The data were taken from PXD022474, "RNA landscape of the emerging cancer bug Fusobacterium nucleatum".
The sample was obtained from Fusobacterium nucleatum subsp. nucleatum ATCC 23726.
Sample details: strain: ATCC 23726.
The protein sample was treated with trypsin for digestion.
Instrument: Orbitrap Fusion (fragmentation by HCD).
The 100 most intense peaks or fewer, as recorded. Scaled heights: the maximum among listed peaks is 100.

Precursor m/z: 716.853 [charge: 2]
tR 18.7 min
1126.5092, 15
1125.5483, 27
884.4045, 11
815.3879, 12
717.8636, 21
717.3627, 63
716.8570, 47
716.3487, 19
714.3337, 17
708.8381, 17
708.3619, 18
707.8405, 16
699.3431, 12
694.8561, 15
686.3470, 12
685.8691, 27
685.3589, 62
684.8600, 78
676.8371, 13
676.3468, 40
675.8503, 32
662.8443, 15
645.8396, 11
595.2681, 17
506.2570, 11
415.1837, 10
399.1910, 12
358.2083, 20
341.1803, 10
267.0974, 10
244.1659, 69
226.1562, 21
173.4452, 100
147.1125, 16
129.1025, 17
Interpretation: [+42.0106]-TRNYHTLM[+15.9949]NPK (85%); else something else (15%)
Calculated monoisotopic mass: 1431.6929 Da | Intensity explained: 58% | Cleavages seen: 5 of 10 | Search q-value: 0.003 | From protein: Major outer membrane protein (HMPREF0397_1003, D5RCR8) | Neutral mass: 1431.691 Da | Residues whose order the peaks leave open: T1-H5, L7-M8
Matched peaks: y1 = 147.1125, y2 = 244.1659, y3 = 358.2083, b5 = 714.3337, b6 = 815.3879, b9 2+ = 595.2681, y1-H2O = 129.1025, y2-H2O = 226.1562, y3-NH3 = 341.1803, b6-H2O 2+ = 399.1910, b9-CH4SO = 1125.5483, precursor-CH4SO 2+ = 684.8600, precursor-H2O 2+ = 707.8405, precursor 2+ = 716.8570, precursor-CH4SO 2+ M+1 = 685.3589, precursor 2+ M+1 = 717.3627, precursor 2+ M+2 = 717.8636